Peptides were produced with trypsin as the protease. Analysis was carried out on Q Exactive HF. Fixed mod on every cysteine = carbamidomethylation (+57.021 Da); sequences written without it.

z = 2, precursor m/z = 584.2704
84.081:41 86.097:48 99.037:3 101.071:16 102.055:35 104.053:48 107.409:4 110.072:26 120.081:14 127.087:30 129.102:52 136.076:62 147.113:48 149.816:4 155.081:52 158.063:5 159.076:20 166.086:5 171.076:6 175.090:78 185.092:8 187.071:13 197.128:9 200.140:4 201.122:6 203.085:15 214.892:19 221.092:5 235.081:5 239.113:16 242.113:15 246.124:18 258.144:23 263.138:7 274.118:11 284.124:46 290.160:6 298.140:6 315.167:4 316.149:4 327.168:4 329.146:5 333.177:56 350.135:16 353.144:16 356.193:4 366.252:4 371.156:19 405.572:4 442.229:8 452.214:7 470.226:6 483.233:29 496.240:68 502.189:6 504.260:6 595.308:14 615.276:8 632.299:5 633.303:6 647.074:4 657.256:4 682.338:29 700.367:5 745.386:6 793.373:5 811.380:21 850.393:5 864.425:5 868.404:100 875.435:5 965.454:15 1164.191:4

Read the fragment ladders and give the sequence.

Converting the precursor at m/z 584.2704 (2+) to neutral mass gives 1166.526 Da.

y ions: C-terminus first, starting mass water plus a proton (19.018):
y1 147.113: +128.095 = K
y(n) 333.177: +186.064 = a mass that would fit W, or A + D, or E + G
y(n) 496.240: +163.063 = Y
y(n) 595.308: +99.068 = V
y(n) 682.338: +87.030 = S
y(n) 811.380: +129.042 = E
y(n) 868.404: +57.024 = G
y(n) 965.454: +97.050 = P
End of the y ladder to MH+: 202.08 = a mass that would fit A + M, or T + T

From these steps alone: [202.08 Da]PGESVY[186.064 Da]K.

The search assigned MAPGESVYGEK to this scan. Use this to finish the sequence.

The gap of 202.08 is MA, calculated 202.078.
The gap of 186.064 is GE, calculated 186.064.
Peptide mass: 1166.528 Da (calculated).

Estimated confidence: 99%
Peaks accounted for:
y1: 147.113
y3: 333.177
y4: 496.240
y5: 595.308
y6: 682.338
y7: 811.380
y8: 868.404
y9: 965.454
y9^2+: 483.233
b2: 203.085
y1-H2O: 129.102
y2-H2O: 258.144
y3-H2O: 315.167
y3-NH3: 316.149
y7-H2O: 793.373
y8-H2O: 850.393
a2: 175.090
internal-PG-CO: 127.087
internal-PG: 155.081
internal-GE-CO: 159.076
internal-GE: 187.071
internal-YG: 221.092
internal-VY: 263.138
internal-PGE: 284.124
internal-YGE: 350.135
internal-PGES: 371.156
internal-PGESV: 470.226
immonium K-NH3: 84.081
immonium E: 102.055
immonium M: 104.053
immonium Y: 136.076